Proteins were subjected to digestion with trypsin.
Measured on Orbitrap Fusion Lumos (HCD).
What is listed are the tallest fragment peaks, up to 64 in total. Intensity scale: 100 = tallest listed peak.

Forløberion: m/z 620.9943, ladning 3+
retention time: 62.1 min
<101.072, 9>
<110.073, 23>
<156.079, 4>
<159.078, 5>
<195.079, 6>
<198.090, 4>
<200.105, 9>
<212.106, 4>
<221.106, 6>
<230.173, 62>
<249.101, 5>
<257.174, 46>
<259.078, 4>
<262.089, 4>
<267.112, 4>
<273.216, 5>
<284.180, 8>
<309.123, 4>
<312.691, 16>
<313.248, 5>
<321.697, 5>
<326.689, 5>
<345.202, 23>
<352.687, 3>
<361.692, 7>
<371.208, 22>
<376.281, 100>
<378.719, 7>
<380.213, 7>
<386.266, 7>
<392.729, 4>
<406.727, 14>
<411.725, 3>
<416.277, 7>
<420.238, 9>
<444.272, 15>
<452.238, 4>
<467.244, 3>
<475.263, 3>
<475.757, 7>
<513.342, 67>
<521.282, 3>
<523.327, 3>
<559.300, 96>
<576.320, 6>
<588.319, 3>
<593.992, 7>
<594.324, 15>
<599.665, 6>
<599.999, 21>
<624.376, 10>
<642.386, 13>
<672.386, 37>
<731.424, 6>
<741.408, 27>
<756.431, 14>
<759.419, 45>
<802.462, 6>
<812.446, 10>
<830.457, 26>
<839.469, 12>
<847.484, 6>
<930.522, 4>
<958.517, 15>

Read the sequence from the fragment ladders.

For the precursor at m/z 620.9943 in charge state 3+, the neutral mass is 1859.961 Da.

y series, read from the C-terminus, beginning at water plus a proton (19.018):
y1 376.281: +357.263 = K(+229.16)
y2 513.342: +137.061 = H
y3 642.386: +129.044 = E
y4 756.431: +114.045 = N
From the last y ion up to MH+: 1104.54 = an unresolved gap

The b ions, taken from the N-terminus, build up from a proton (1.007):
b1 345.202: +344.195 = D with the terminal +229.16
b2 444.272: +99.070 = V
b3 559.300: +115.028 = D
b4 672.386: +113.086 = L/I
b5 759.419: +87.033 = S
b6 830.457: +71.038 = A
b7 958.517: +128.060 = Q

Joining the ladders at b 958.517 and y 756.431: 147.03 = M(+15.99)

Sequence matched: (+229.16)-DVDLSAQM(+15.99)NEHK(+229.16) (theoretical mass 1859.945 Da). The masses do not tell L from I, so that choice is not read from the ladders.

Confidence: high
Matched peaks: 101.072 = imm. Q, 110.073 = imm. H, 159.078 = int. SA, 200.105 = int. AQ, 230.173 = intact tag, 249.101 = int. EH-H2O, 257.174 = y_2(2+), 262.089 = int. M(+15.99)N, 267.112 = int. EH, 312.691 = y_3-H2O(2+), 321.697 = y_3(2+), 345.202 = b_1, 376.281 = y_1, 378.719 = y_4(2+), 416.277 = a_2, 420.238 = y_5-CH4SO(2+), 444.272 = b_2, 452.238 = y_5(2+), 513.342 = y_2, 559.300 = b_3, 599.665 = precursor-CH4SO(3+), 624.376 = y_3-H2O, 642.386 = y_3, 672.386 = b_4, 731.424 = a_5, 741.408 = b_5-H2O, 756.431 = y_4, 759.419 = b_5, 802.462 = a_6, 812.446 = b_6-H2O, 830.457 = b_6, 839.469 = y_5-CH4SO, 930.522 = a_7, 958.517 = b_7